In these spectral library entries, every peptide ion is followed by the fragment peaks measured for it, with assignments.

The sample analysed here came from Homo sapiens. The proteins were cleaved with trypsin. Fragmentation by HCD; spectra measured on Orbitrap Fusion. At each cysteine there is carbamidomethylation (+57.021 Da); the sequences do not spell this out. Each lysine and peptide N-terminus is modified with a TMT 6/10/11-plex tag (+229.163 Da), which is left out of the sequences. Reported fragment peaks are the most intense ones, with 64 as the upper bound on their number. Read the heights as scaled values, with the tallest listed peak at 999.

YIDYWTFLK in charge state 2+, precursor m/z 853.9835
> 120.081 106 imm F;
> 159.092 34 imm W;
> 173.150 46;
> 173.457 122;
> 176.160 32;
> 186.153 27;
> 188.159 25;
> 229.166 38;
> 230.170 617 cleaved tag;
> 262.118 27;
> 365.238 172 a1;
> 375.273 25;
> 376.275 457 y1;
> 393.233 467 b1;
> 478.323 80 a2;
> 489.360 243 y2;
> 506.318 232 b2;
> 523.344 42;
> 564.348 28;
> 577.321 169;
> 614.335 80;
> 620.342 36;
> 621.345 999 b3;
> 636.429 284 y3;
> 690.408 46;
> 698.427 28;
> 699.428 49;
> 727.420 108;
> 737.477 364 y4;
> 756.414 75 a4;
> 784.409 341 b4;
> 803.489 59;
> 831.972 54;
> 844.978 111 prec-18^2;
> 874.489 40;
> 875.495 41;
> 923.557 268 y5;
> 942.491 105 a5;
> 947.505 44;
> 970.488 228 b5;
> 988.530 52;
> 989.535 59;
> 1017.625 33;
> 1027.505 51;
> 1043.531 29;
> 1053.525 100 b6-18;
> 1071.536 187 b6;
> 1086.619 464 y6;
> 1088.650 25;
> 1190.610 41 a7;
> 1200.594 88 b7-18;
> 1201.644 267 y7;
> 1218.603 135 b7;
> 1314.729 190 y8;
> 1331.690 121 b8;
> 1349.698 30;
> 1396.856 33;
> 1477.797 96;
> 1531.817 32;
> 1534.827 39;
> 1548.831 115;
> 1549.832 338;
> 1550.833 364;
> 1552.841 364
Probability correct: 99%

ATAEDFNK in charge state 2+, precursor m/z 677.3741
> 110.071 122;
> 173.452 45;
> 173.462 97;
> 175.119 108;
> 176.159 67;
> 230.170 834 cleaved tag;
> 248.180 95;
> 273.212 109 a1;
> 301.207 211 b1;
> 315.259 44;
> 343.254 72;
> 351.731 113;
> 359.213 52;
> 376.275 237 y1;
> 402.255 143 b2;
> 447.314 77;
> 455.134 146;
> 473.270 336;
> 476.275 46;
> 483.129 255;
> 490.319 102 y2;
> 533.297 48;
> 546.809 97;
> 554.203 61;
> 582.198 88;
> 582.327 161;
> 591.332 52;
> 602.336 129 b4;
> 610.376 143;
> 637.388 410 y3;
> 646.378 58;
> 654.873 44;
> 655.380 549;
> 668.369 626 prec-18^2;
> 668.870 635 prec-18^2 isotope;
> 701.407 61;
> 717.362 516 b5;
> 745.259 46;
> 752.415 155 y4;
> 753.429 70;
> 773.440 301;
> 814.486 53;
> 864.432 88 b6;
> 872.512 87;
> 881.455 124 y5;
> 945.542 70;
> 952.492 174 y6;
> 978.472 108 b7;
> 979.463 101;
> 994.576 69;
> 996.485 111;
> 1009.566 55;
> 1010.567 107;
> 1053.542 264 y7;
> 1123.611 45;
> 1124.577 201;
> 1152.612 50;
> 1177.606 53;
> 1178.598 147;
> 1181.615 85;
> 1194.662 98;
> 1195.621 611;
> 1196.617 999;
> 1199.627 421
Probability correct: 99%

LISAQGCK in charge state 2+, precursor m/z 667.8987
> 110.071 62;
> 173.150 63;
> 173.452 56;
> 173.462 185;
> 175.119 28;
> 175.156 25;
> 176.160 53;
> 186.153 26;
> 188.160 43;
> 229.167 42;
> 230.170 983 cleaved tag;
> 248.181 150;
> 262.151 41;
> 315.259 328 a1;
> 330.270 25;
> 342.252 24;
> 343.254 798 b1;
> 376.276 210 y1;
> 428.344 97 a2;
> 456.338 507 b2;
> 508.350 199;
> 536.306 106 y2;
> 543.371 267 b3;
> 586.412 60 a4;
> 593.328 455 y3;
> 596.399 41 b4-18;
> 614.409 182 b4;
> 622.392 38;
> 631.436 40;
> 635.370 75;
> 636.387 75;
> 652.890 28;
> 658.893 104 prec-18^2;
> 659.389 224 prec-17^2;
> 703.375 27 y4-18;
> 703.865 30;
> 704.362 68 y4-17;
> 714.474 64 a5;
> 721.388 278 y4;
> 722.329 26;
> 724.341 24;
> 725.339 28;
> 732.376 73;
> 742.467 275 b5;
> 781.908 27;
> 792.424 259 y5;
> 795.392 28;
> 799.491 83 b6;
> 800.484 27;
> 878.448 40;
> 879.457 888 y6;
> 931.525 55 a7;
> 959.520 84 b7;
> 977.530 145;
> 991.535 26;
> 992.541 749 y7;
> 1105.625 277;
> 1159.650 43;
> 1160.646 53;
> 1162.647 81;
> 1176.662 354;
> 1177.662 819;
> 1179.670 928;
> 1180.670 999
Probability correct: 99%

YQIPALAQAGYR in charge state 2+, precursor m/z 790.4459
> 110.071 37;
> 120.081 38;
> 136.076 75 imm Y;
> 149.530 68;
> 149.536 113;
> 149.543 109;
> 149.550 282;
> 149.556 93;
> 149.563 94;
> 149.569 65;
> 158.092 37 y1-17;
> 169.097 36 int(PA);
> 173.459 203;
> 175.119 202 y1;
> 230.170 520 cleaved tag;
> 248.180 148;
> 321.156 36 y2-17;
> 365.239 150 a1;
> 376.276 126;
> 378.178 48 y3-17;
> 393.233 290 b1;
> 473.328 45;
> 479.753 47;
> 493.297 75 a2;
> 510.806 44;
> 521.292 678 b2;
> 554.323 139;
> 561.360 67;
> 581.306 50;
> 606.380 164 a3;
> 634.377 440 b3;
> 660.358 37;
> 665.339 42 y6;
> 684.361 52;
> 695.880 87;
> 698.359 50;
> 753.394 42;
> 757.964 46;
> 758.389 52;
> 758.464 80;
> 758.964 85;
> 768.444 79;
> 771.892 61;
> 773.436 42;
> 781.933 91 prec-17^2;
> 802.465 152 b5;
> 853.570 49;
> 885.950 104;
> 915.553 105 b6;
> 929.487 45 y9-17;
> 946.511 999 y9;
> 986.592 108 b7;
> 1015.561 53;
> 1020.598 45;
> 1059.597 173 y10;
> 1114.645 53 b8;
> 1170.631 59 y11-17;
> 1187.652 223 y11;
> 1243.710 41;
> 1350.715 165;
> 1406.743 39;
> 1407.741 53;
> 1421.753 159;
> 1422.755 686
Probability correct: 99%

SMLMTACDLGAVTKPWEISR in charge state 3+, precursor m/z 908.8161
> 100.979 154;
> 101.016 220;
> 101.053 163;
> 101.090 124;
> 133.043 113 imm C(cam);
> 136.076 133;
> 173.454 184;
> 173.464 119;
> 175.119 258 y1;
> 230.170 802 cleaved tag;
> 248.180 145;
> 262.151 135 y2;
> 276.064 135 int(CD);
> 317.202 246 b1;
> 328.114 245;
> 375.235 248 y3;
> 376.275 351;
> 413.181 118 int(PWE);
> 447.312 109;
> 448.242 349 b2;
> 459.155 166;
> 558.223 133;
> 561.326 512 b3;
> 584.399 124;
> 623.361 209 y8^2;
> 672.898 157 y9^2;
> 673.399 179 y9^2 isotope;
> 692.367 548 b4;
> 708.415 153 y10^2;
> 717.405 169;
> 717.908 172;
> 736.926 266 y11^2;
> 787.410 999 y6;
> 793.406 140;
> 793.478 758;
> 793.969 844;
> 798.939 108;
> 818.520 334;
> 864.453 348 b6;
> 894.141 147;
> 902.813 345 prec-18^3;
> 917.588 133;
> 955.521 120;
> 960.512 108 b14-18^2;
> 966.514 146 y15^2;
> 969.516 439 b14^2;
> 1017.039 169 y16^2;
> 1018.640 139;
> 1082.558 157 y17^2;
> 1132.681 209;
> 1139.104 107 y18^2;
> 1139.502 808 b8;
> 1144.671 157 y7;
> 1175.605 109 b17^2;
> 1205.125 136;
> 1245.717 449 y8;
> 1248.144 151;
> 1252.586 112 b9;
> 1260.740 203;
> 1283.659 241;
> 1284.156 897;
> 1344.784 186 y9;
> 1380.651 178 b11;
> 1472.844 289 y11
Probability correct: 99%